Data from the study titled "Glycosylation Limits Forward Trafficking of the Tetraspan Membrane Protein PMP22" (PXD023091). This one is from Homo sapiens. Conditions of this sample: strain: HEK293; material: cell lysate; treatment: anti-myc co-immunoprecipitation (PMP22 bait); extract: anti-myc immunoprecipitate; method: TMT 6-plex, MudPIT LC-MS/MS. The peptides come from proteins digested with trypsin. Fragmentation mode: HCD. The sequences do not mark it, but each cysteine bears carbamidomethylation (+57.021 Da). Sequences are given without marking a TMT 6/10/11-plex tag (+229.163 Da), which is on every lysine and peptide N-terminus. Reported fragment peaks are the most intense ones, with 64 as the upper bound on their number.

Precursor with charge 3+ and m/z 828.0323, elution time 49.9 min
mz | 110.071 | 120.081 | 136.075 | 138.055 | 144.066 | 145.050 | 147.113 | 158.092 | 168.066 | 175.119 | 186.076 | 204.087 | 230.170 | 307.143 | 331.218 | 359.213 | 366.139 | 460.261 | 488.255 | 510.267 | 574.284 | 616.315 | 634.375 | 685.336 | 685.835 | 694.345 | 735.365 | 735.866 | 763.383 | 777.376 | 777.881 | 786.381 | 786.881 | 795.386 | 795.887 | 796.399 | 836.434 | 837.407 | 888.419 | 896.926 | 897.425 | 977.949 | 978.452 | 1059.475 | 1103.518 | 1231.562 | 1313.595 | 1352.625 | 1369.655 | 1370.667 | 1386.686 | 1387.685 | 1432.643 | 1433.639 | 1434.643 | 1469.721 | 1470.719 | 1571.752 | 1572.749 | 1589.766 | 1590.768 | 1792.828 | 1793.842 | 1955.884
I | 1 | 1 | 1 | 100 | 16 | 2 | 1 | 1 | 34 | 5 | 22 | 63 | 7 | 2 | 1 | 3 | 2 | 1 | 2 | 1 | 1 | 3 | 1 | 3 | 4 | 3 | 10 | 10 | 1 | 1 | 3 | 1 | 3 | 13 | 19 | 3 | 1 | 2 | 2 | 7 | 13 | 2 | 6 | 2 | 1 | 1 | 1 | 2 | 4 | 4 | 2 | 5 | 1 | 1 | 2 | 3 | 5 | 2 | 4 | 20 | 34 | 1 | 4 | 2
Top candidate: EEQFN(HexNAc3Hex3)STFR
Certainty: 0.90
Calculated monoisotopic mass: 2481.0744 Da
Backbone bonds with an ion: 6 of 8
Source protein: Immunoglobulin heavy constant gamma 2 (IGHG2, P01859)
Protein positions: 172-180
Organism: Homo sapiens
Residues whose order the peaks leave open: S6-F8
Fragment ions: 120.081 is immonium F, 138.055 is ox HexNAc fragment, 144.066 is ox HexNAc fragment, 158.092 is y1-NH3, 168.066 is ox HexNAc-2H2O, 175.119 is y1, 186.076 is ox HexNAc-H2O, 204.087 is ox HexNAc, 230.170 is whole tag, 331.218 is a1, 359.213 is b1, 366.139 is ox HexHexNAc, 460.261 is a2, 488.255 is b2, 510.267 is y4, 616.315 is b3, 763.383 is b4, 795.386 is Y1(2+), 795.887 is Y1(2+) iso1, 896.926 is Y2(2+), 897.425 is Y2(2+) iso1, 977.949 is Y3(2+), 1386.686 is Y0, 1589.766 is Y1, 1590.768 is Y1 iso1